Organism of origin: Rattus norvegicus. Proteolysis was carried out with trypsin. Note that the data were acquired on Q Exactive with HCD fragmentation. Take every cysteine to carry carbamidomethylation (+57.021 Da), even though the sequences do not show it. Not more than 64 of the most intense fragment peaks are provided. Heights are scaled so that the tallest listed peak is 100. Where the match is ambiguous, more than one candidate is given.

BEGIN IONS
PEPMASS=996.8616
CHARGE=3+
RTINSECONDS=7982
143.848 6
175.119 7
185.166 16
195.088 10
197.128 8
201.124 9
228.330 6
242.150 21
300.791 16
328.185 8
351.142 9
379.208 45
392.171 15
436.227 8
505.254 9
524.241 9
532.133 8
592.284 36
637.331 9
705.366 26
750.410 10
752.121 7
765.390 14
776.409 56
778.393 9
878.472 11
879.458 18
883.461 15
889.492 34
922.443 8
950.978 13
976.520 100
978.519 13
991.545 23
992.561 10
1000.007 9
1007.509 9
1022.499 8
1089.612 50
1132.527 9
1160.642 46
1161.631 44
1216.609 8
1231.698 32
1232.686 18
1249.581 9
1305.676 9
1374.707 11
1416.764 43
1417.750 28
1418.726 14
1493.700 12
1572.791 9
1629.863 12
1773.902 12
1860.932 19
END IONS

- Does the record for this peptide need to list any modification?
  No modification to report.

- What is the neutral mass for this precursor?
  Subtract 1.00728 from the m/z and multiply the result by 3: 2987.563 Da.

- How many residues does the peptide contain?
  Residue count: 30.

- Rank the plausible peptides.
  IQHGETVLIHSGSGGVGQAAISIALSLGCR (secure, 99%)

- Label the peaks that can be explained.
  - y1 +R, 175.12
- y3 +GC, 392.17
- y4 +L, 505.25
- y5 +S, 592.28
- y6 +L, 705.37
- y7 +A, 776.41
- y8 +I, 889.49
- y9 +S, 976.52
- y10 +I, 1089.61
- y11 +A, 1160.64
- y12 +A, 1231.70
- y14 +GQ, 1416.76
- y19, 1773.90
- y20 +S, 1860.93
- y27++, 1305.68
- b2 +IQ, 242.15
- b3 +H, 379.21
- b4 +G, 436.23
- b7 +ETV, 765.39
- b8 +L, 878.47
- b9 +I, 991.55
- b16, 1572.79
- b17 +G, 1629.86
- b18++ +Q, 879.46
- b16-NH3++, 778.39
- internal HG, 195.09
- internal TV, 201.12